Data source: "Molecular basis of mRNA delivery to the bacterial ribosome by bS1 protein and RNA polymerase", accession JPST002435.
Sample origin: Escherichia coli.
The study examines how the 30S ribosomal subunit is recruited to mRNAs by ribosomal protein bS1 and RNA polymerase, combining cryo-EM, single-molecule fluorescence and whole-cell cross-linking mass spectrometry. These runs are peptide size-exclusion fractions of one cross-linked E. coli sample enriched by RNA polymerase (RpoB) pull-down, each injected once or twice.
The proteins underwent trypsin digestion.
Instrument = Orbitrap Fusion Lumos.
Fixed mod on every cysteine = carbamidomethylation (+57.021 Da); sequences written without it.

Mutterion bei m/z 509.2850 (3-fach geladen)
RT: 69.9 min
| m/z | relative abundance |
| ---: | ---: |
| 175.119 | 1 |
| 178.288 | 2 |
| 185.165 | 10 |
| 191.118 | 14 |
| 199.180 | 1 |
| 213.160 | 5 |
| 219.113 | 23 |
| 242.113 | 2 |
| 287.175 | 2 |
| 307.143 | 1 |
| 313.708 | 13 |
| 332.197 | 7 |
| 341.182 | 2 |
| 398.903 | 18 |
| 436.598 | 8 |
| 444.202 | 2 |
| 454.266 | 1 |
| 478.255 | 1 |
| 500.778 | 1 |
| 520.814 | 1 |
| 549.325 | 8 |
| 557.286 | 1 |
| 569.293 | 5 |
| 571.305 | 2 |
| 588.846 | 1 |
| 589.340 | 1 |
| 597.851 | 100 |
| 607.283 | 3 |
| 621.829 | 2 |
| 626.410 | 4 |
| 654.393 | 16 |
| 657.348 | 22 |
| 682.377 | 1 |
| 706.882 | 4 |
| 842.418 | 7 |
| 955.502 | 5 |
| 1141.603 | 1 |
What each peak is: 307.14 (y2), 444.20 (y3), 557.29 (y4), 842.42 (y7), 955.50 (y8), 478.26 (y8++), 1141.60 (y10), 571.31 (y10++), 621.83 (y11++), 657.35 (y12++), 706.88 (y13++), 213.16 (b2), 454.27 (b5-H2O), 185.17 (a2)
First choice: IVATSVLGEVLHCK
Posterior probability: 0.99
PTMs: only the fixed ones
Formula: C67H116N18O20S
Monoisotopic mass: 1524.8334 Da
Mass error: -0.1 ppm
Explained intensity: 22%
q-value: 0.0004
Protein: HTH-type transcriptional regulator MalT (malT, Q8X701)
Neutral mass: 1524.833 Da
Order not fixed by the main ion series: S5-V6, G8-V10, C13-K14